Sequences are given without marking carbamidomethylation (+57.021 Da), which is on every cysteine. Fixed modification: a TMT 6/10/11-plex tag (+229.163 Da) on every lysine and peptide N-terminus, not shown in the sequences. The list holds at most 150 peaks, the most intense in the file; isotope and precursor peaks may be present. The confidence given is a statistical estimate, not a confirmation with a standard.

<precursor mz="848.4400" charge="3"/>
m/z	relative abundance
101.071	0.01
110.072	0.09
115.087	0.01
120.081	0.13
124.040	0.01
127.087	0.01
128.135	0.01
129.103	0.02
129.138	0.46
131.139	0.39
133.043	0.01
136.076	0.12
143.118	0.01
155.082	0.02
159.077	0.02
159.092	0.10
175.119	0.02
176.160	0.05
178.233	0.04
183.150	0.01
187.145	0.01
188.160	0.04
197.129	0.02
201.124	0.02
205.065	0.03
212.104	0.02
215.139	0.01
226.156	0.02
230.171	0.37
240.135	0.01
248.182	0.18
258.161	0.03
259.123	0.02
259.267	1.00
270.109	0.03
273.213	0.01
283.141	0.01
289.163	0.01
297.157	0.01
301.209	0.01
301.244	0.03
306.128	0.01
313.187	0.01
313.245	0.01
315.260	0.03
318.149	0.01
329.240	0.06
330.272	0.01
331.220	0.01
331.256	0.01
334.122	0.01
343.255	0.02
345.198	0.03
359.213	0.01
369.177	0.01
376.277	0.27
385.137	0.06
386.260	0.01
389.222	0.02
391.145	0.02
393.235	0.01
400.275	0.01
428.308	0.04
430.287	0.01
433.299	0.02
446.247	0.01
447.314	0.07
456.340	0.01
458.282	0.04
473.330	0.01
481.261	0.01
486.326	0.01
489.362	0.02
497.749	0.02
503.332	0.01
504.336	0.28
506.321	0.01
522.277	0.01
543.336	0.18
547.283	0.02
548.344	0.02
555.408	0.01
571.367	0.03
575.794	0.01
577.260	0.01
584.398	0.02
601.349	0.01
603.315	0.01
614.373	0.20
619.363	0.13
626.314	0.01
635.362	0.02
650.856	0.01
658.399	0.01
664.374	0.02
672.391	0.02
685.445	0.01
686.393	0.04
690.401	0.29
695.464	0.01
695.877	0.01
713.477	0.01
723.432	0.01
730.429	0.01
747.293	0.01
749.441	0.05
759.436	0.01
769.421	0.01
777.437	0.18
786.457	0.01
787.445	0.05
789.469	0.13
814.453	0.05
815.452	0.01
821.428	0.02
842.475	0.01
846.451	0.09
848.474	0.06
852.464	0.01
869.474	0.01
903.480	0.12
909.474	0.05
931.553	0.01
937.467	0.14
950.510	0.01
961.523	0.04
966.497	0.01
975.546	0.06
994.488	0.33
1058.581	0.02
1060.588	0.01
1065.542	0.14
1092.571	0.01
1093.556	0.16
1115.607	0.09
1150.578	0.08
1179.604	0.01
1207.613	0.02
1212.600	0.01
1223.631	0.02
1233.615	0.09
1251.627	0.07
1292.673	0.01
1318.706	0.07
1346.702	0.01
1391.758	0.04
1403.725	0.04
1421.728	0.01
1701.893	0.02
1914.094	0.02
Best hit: VVDAYCGVGTIGM(+15.99)WVADGAK (near certain)
Monoisotopic mass: 2542.2966 Da
Precursor error: +0.6 ppm
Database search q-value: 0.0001
Matched peaks: tag reporter = 128.14, tag reporter = 129.14, tag reporter = 131.14, immonium C(cam) = 133.04, immonium Y = 136.08, int GT = 159.08, immonium W = 159.09, int TI-CO = 187.15, int TI-H2O = 197.13, int GM(+15.99) = 205.07, int TI = 215.14, tag ion = 230.17, a1+ = 301.24, int M(+15.99)W-CO = 306.13, int IGM(+15.99) = 318.15, b1+ = 329.24, int M(+15.99)W = 334.12, y1+ = 376.28, int GM(+15.99)W = 391.15, b2+ = 428.31, y2-NH3+ = 430.29, y2+ = 447.31, y3-H2O+ = 486.33, y3+ = 504.34, b3+ = 543.34, y4-H2O+ = 601.35, b4+ = 614.37, y4+ = 619.36, y5-H2O+ = 672.39, y5+ = 690.40, a5+ = 749.44, b5+ = 777.44, y6+ = 789.47, a6+ = 909.47, b6+ = 937.47, a7+ = 966.50, y7+ = 975.55, b7+ = 994.49, y8-CH4SO+ = 1058.58, b8+ = 1093.56, y9-CH4SO+ = 1115.61, b9+ = 1150.58, y9+ = 1179.60, a10+ = 1223.63, b10-H2O+ = 1233.62, b10+ = 1251.63, b11-H2O+ = 1346.70, b12-H2O+ = 1403.73, b12+ = 1421.73

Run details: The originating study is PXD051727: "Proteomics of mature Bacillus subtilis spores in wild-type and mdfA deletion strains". The sample derives from Bacillus subtilis PY79. Recorded for this sample: strain: PY79; material: mature spores; extract: high pH reversed-phase peptide fraction; fraction: 5. Digestion: trypsin. Analysis was carried out on Orbitrap Fusion.